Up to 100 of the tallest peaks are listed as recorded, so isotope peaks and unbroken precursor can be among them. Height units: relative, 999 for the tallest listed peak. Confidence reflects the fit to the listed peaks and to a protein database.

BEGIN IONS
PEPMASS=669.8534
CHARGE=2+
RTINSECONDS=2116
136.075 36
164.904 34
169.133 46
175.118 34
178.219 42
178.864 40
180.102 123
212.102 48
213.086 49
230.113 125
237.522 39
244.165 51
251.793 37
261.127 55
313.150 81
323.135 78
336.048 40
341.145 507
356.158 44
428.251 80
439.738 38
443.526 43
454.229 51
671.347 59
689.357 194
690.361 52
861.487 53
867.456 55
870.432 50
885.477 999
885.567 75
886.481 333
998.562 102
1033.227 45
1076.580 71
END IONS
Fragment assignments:
175.118  y1
213.086  b2
313.150  a3
323.135  b3-H2O
341.145  b3
454.229  b4
689.357  y6
690.361  y6 iso1
885.477  y8
886.481  y8 iso1
998.562  y9
Assignment: (+26)-EGQLPVEGTINR (about even, 40%)

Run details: Origin (species): Flavobacterium johnsoniae UW101. Conditions of this sample: strain: UW101; extract: SDS-PAGE gel bands, trypsin digest. The protein sample was treated with trypsin for digestion. The mass spectrometer used for acquisition was Orbitrap Fusion Lumos.